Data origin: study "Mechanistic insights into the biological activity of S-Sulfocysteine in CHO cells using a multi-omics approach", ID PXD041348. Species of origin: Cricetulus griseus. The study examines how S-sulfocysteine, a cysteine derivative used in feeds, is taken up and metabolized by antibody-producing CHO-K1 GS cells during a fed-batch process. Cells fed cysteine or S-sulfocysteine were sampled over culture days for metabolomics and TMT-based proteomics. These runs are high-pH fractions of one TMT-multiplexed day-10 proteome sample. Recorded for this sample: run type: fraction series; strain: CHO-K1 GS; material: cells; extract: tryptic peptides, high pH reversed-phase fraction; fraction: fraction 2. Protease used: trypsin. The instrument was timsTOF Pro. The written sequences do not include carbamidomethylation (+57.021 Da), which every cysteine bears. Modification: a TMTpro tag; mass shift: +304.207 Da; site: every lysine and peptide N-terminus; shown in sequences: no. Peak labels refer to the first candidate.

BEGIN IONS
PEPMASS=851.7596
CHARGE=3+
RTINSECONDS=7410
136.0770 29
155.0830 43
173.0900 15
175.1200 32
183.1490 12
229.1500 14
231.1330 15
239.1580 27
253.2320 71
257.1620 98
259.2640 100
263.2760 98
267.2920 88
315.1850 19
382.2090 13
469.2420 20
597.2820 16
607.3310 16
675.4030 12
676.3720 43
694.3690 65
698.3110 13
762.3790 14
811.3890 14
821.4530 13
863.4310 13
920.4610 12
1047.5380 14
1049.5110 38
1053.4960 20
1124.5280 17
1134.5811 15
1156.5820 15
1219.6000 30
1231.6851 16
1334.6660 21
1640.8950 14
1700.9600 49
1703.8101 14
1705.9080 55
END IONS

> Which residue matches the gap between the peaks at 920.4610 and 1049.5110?
Gap: 129.0500 | Match: glutamate (E) | Residue mass: 129.0426

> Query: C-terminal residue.
R, that is, arginine.

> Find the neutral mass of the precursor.
M = (m/z − 1.00728) × 3 = 2552.257 Da.

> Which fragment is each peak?
imm Y	136.0770
y1	175.1200
b3	607.3310
b4-H2O	676.3720
b4	694.3690
y6	698.3110
y7	811.3890
b6	920.4610
b7	1049.5110
y9	1053.4960
y10	1124.5280
b9	1219.6000
y12	1334.6660

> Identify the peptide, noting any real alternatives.
SNTSPEELGPLANQLTSDYGR (confidence 0.99)